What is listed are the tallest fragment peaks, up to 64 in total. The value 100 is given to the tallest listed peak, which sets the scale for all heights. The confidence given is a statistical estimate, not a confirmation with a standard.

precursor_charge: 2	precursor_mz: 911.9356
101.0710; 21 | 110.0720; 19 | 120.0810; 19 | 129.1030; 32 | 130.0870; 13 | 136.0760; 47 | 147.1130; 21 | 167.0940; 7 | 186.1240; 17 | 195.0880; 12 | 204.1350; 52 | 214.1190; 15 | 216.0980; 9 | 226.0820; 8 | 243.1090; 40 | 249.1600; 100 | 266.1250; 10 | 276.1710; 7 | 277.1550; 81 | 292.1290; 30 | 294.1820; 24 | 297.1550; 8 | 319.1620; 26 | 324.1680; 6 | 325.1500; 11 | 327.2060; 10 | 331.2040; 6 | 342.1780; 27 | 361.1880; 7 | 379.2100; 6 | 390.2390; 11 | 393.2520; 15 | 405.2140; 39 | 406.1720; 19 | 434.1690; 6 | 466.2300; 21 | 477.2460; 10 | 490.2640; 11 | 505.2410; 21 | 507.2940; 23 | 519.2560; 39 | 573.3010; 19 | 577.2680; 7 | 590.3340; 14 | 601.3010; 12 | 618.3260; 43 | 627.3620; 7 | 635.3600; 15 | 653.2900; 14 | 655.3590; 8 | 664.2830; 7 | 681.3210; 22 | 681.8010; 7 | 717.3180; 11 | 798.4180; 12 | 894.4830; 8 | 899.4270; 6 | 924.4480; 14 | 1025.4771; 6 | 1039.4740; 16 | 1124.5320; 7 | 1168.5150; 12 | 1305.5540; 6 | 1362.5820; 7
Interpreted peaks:
147.11 y1 +K
204.14 y2 +G
319.16 y3 +D
466.23 y4 +F
681.32 y6 +SQ
924.45 y9 +GSV
1039.47 y10 +D
1168.52 y11 +E
653.29 y12++ +H
1362.58 y13 +G
681.80 y13++
717.32 y14++ +A
277.16 b2 +YI
390.24 b3 +I
655.36 b6 +AGH
899.43 b8 +ED
129.10 y1-H2O
130.09 y1-NH3
186.12 y2-H2O
577.27 y5-NH3
1025.48 b10-H2O
1124.53 b11-H2O
249.16 a2
627.36 a6
167.09 int. GH-CO
195.09 int. GH
216.10 int. SQ
266.13 int. AGH
379.21 int. IAGH
101.07 immonium Q
110.07 immonium H
120.08 immonium F
136.08 immonium Y
Leading candidate: YIIAGHEDGSVSQFDGK (near certain)
Modified residues: none
Molecular formula: C80H119N21O28
Calculated mass: 1821.8533 Da
Backbone bonds with an ion: 12 of 16
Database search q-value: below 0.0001
Order not shown by the fragments: Y1-I2, G9-V11, S12-Q13

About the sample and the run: The material is from Neurospora crassa. Conditions of this sample: strain: FGSC 2489; genotype: wild type; medium: Vogel's salts, pre-grown on 2% sucrose; treatment: D-galacturonic acid + L-rhamnose; dose: 1 mM each; time: 2 minute. The protease here was trypsin. The spectra were recorded on Q Exactive.